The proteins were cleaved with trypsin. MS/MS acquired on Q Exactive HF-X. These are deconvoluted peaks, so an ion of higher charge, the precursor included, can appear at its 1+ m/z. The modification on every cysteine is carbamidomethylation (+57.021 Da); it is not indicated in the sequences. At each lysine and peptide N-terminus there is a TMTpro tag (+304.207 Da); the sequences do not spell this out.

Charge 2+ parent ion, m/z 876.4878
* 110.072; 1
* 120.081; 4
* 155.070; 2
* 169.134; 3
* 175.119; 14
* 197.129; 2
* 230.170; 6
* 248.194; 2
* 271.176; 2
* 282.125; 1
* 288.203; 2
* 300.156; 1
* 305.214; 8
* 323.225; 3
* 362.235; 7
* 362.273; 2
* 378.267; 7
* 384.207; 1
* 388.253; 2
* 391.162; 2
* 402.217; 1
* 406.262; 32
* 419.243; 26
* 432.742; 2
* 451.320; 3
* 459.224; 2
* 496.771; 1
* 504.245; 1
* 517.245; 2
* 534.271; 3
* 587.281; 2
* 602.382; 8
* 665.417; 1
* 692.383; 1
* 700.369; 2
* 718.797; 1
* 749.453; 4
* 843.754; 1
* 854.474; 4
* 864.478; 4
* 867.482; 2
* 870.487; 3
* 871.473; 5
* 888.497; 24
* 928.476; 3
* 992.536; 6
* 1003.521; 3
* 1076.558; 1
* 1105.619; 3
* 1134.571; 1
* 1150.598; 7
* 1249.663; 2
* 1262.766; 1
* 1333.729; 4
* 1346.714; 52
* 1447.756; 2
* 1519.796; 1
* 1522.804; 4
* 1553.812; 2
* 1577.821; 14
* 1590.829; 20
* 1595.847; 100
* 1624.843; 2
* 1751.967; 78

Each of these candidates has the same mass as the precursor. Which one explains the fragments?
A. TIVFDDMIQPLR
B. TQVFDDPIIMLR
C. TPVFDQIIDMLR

It's C: TPVFDQIIDMLR. Matches among the b and y ions: 5 for A, 6 for B and 16 for C.

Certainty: 99%
Annotated peaks:
  120.081 immonium F
  169.134 internal PV-CO
  175.119 y1
  197.129 internal PV
  271.176 y2-NH3
  288.203 y2
  305.214 whole tag
  378.267 a1
  391.162 internal FDQ
  402.217 y3-NH3
  406.262 b1
  419.243 y3
  459.224 internal PVFD
  504.245 internal FDQI
  517.245 y4-NH3
  534.271 y4
  587.281 internal PVFDQ
  602.382 b3
  700.369 internal PVFDQI
  749.453 b4
  864.478 b5
  867.482 precursor-H2O++
  870.487 y7-H2O
  871.473 y7-NH3
  888.497 y7
  992.536 b6
  1003.521 y8
  1105.619 b7
  1150.598 y9
  1249.663 y10
  1333.729 b9
  1346.714 y11
  1447.756 b10-NH3
  1751.967 precursor